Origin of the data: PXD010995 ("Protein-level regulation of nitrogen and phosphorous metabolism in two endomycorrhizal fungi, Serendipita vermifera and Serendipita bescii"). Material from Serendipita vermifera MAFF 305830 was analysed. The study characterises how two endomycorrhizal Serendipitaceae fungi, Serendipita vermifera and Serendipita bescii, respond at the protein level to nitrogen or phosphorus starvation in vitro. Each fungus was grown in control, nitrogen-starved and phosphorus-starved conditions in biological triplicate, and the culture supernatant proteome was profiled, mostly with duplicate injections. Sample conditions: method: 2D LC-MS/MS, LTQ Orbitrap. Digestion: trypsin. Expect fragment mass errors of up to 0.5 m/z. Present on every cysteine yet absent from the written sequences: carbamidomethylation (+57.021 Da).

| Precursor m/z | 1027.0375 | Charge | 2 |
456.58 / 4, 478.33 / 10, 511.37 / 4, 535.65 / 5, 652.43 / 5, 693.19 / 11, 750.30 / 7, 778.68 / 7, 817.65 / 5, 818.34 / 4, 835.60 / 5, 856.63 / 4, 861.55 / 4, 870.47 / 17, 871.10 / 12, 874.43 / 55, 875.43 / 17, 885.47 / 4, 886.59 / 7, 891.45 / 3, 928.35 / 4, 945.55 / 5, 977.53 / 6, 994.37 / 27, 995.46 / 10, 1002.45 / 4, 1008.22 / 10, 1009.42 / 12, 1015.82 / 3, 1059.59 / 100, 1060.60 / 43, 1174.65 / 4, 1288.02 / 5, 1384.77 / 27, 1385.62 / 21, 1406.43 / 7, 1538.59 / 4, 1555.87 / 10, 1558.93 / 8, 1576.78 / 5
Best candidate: VVDALGNPIDGKGPIESSER - 99%
Molecular formula: C87H145N25O32 | Monoisotopic mass: 2052.0487 Da | Cleavages seen: 9 of 19 | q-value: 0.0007 | Protein match: ATP synthase subunit alpha (M408DRAFT_187180, A0A0C2X3P9) | Location: 134-153
Marked peaks:
- y10, 1059.59
- y8, 874.43
- y10 isotope, 1060.60
- y13, 1384.77
- y13 isotope, 1385.62
- y8 isotope, 875.43
- y17++, 870.47
- y13++, 693.19
- y4, 478.33
- y15, 1555.87
- b16-NH3, 1558.93
- y15++, 778.68
- y7, 817.65
- b7-NH3, 652.43
- y11, 1174.65
- y9, 1002.45
- b9-H2O, 861.55